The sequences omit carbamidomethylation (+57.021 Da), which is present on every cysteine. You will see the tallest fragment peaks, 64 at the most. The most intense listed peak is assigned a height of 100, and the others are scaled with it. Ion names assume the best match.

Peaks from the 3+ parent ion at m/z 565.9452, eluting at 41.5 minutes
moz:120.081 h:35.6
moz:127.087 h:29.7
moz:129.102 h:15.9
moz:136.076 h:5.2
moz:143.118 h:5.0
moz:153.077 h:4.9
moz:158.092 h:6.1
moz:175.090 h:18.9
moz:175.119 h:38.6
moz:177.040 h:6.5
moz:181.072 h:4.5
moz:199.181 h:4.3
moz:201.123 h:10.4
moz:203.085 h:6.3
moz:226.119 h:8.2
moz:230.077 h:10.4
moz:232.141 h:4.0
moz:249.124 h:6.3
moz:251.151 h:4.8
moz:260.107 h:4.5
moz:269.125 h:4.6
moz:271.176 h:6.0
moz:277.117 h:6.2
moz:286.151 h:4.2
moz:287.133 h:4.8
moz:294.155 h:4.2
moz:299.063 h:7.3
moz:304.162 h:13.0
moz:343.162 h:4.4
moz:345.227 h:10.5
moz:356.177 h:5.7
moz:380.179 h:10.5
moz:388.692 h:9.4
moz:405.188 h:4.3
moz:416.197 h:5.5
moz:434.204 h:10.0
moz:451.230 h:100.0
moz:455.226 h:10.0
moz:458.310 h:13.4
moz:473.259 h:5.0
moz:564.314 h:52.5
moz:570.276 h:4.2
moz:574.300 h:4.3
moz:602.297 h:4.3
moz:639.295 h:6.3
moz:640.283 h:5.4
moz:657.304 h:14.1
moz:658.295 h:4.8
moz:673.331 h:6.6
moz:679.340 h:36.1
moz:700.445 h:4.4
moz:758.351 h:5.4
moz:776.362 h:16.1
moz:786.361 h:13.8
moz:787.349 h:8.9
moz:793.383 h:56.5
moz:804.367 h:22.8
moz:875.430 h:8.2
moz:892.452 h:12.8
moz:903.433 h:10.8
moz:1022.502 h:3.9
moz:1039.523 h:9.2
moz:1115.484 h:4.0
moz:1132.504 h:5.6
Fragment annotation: 175.119 (y1 +R), 304.162 (y2 +E), 451.230 (y3 +F), 226.119 (y3(2+)), 564.314 (y4 +I), 679.340 (y5 +D), 793.383 (y6 +N), 892.452 (y7 +V), 1039.523 (y8 +F), 570.276 (b6), 657.304 (b7 +S), 804.367 (b8 +F), 903.433 (b9 +V), 1132.504 (b11 +ND), 158.092 (y1-NH3), 286.151 (y2-H2O), 287.133 (y2-NH3), 434.204 (y3-NH3), 776.362 (y6-NH3), 875.430 (y7-NH3), 1022.502 (y8-NH3), 639.295 (b7-H2O), 786.361 (b8-H2O), 787.349 (b8-NH3), 1115.484 (b11-NH3), 127.087 (a2), 230.077 (internal ND), 249.124 (internal FE-CO), 277.117 (internal FE), 343.162 (internal NDI), 416.197 (internal GIMN), 120.081 (Imm-F)
Proposed peptide: AT(-18.01)GIMNSFVNDIFER (0.65); ATGIMNS(-18.01)FVNDIFER (0.20)
Measured neutral mass: 1694.814 Da

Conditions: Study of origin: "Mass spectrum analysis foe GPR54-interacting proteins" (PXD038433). In terms of species, the sample is from Mus musculus. The sample: strain: RAW264.7; material: macrophage cell line whole-cell lysate; time: 20 minutes; extract: anti-Gpr54 immunoprecipitation, on-bead tryptic digest. For digestion, trypsin was used. The instrument in this experiment was Q Exactive; ions were fragmented by HCD.